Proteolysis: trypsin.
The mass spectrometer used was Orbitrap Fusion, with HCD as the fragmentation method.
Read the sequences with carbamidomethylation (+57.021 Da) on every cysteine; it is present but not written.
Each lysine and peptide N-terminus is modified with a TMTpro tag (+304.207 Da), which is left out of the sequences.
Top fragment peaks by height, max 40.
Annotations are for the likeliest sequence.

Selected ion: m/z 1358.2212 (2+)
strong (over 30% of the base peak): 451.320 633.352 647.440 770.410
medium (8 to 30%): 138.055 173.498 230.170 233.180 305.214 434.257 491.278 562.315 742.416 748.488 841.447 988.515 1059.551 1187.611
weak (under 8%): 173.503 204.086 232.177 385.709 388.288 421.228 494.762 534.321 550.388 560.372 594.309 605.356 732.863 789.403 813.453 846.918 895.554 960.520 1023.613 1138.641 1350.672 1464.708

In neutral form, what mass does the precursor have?
Take the m/z, subtract 1.00728, multiply what remains by 2, and you get 2714.428 Da.

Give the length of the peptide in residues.
19 residues in total.

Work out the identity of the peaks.
mz,ion
451.320,y1
550.388,y2
647.440,y3
748.488,y4
895.554,y5
1023.613,y6
1138.641,y7
434.257,b1
491.278,b2
562.315,b3
633.352,b4
770.410,b5
841.447,b6
988.515,b7
1059.551,b8
1187.611,b9
594.309,b9²⁺
1350.672,b10
1464.708,b11
732.863,b11²⁺
789.403,b12²⁺
846.918,b13²⁺
534.321,a3
605.356,a4
742.416,a5
813.453,a6
960.520,a7
305.214,intact tag

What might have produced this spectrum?
EGAAHAFAQYNLDQFTPVK (secure, 99%)

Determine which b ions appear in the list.
b1, b2, b3, b4, b5, b6, b7, b8, b9, b10, b11, b12 and b13.